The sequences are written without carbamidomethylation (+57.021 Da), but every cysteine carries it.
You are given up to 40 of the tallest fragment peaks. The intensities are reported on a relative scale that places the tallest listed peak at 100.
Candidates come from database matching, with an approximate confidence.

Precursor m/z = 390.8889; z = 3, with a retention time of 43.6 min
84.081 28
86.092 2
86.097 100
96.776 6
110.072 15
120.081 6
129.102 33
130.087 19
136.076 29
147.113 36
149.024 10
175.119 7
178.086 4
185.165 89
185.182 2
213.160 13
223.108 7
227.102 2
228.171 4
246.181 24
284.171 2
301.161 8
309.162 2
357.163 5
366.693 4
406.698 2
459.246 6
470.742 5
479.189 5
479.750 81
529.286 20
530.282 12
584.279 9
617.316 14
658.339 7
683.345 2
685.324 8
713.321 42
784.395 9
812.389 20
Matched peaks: {"K-NH3 immonium": 84.081, "L/I immonium": 86.097, "y1-H2O": 129.102, "y1-NH3": 130.087, "y1": 147.113, "a2": 185.165, "b2": 213.160, "y2-H2O": 228.171, "y2": 246.181, "internal SGR": 301.161, "y9-H2O++": 470.742, "y9++": 479.750, "y10++": 529.286, "y6": 658.339}
Top candidate: LVSGRPGEEVK (confident, 98%)
Modifications: none
Theoretical neutral mass: 1169.6404 Da
Bond coverage: 5 of 10
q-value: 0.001
Protein's organism: Escherichia coli
Observed mass: 1169.645 Da
Stretches of unproven order: S3-R5, P6-E9

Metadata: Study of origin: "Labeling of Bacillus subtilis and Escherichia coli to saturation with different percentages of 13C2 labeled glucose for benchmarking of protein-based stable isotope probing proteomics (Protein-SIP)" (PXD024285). The study covers Escherichia coli and Bacillus subtilis subsp. subtilis 6051-HGW. The sample: strain: K12; material: cells; medium: M9 minimal medium with glucose; treatment: glucose-2-13C labeling; dose: 0% 13C2 glucose (natural abundance). The protein sample was treated with trypsin for digestion. Acquisition details: instrument Q Exactive Plus, fragmentation HCD.